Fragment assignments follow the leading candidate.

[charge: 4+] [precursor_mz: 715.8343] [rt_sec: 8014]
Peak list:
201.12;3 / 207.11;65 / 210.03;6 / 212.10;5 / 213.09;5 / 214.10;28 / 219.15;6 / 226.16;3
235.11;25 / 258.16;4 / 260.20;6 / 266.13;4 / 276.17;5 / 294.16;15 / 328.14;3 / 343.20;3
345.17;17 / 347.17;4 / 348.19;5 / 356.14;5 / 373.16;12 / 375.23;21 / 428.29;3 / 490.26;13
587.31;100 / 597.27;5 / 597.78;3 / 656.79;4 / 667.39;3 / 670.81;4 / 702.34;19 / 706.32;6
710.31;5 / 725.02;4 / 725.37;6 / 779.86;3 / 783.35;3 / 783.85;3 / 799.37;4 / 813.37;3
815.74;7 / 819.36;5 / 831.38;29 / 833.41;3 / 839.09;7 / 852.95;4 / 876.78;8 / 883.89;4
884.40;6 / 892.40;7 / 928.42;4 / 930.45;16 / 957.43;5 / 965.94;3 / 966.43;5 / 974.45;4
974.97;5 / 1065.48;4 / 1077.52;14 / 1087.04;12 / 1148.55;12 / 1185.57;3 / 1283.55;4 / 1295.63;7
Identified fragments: y2+ +TR 276.17, y3+ +V 375.23, y4+ +D 490.26, y5+ +P 587.31, y5++ 294.16, y6+ +D 702.34, y7+ +E 831.38, y8+ +V 930.45, y9+ +F 1077.52, y10+ +A 1148.55, y11+ +F 1295.63, b2+ +WW 373.16, b12++ 783.35, b14++ +FA 892.40, b15++ +F 965.94, y7-H2O+ 813.37, b10-NH3+ 1283.55, b11-H2O++ 710.31, b14-NH3++ 883.89, b15-NH3++ 957.43, a2+ 345.17, internal-VT 201.12, internal-DP 213.09, internal-HQ 266.13, internal-QFA 347.17, b12++ 13C 783.85
Interpretation: WWVSNDHEFVHQFAFVEDPDVTR
Reliability: secure, 99%
Modifications: none
Formula: C133H178N34O38
Calculated mass: 2859.3041 Da
Intensity explained: 54%
Backbone bonds with an ion: 11 of 22
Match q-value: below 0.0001
Taxon: Leishmania tarentolae

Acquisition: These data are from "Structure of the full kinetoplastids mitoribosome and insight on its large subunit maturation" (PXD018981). Species listed for the study: Leishmania tarentolae and Trypanosoma cruzi cruzi. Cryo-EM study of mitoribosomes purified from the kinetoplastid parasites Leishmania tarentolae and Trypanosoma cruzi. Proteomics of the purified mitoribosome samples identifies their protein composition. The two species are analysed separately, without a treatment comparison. Proteolysis was carried out with trypsin. Run on Q Exactive, fragmented with HCD.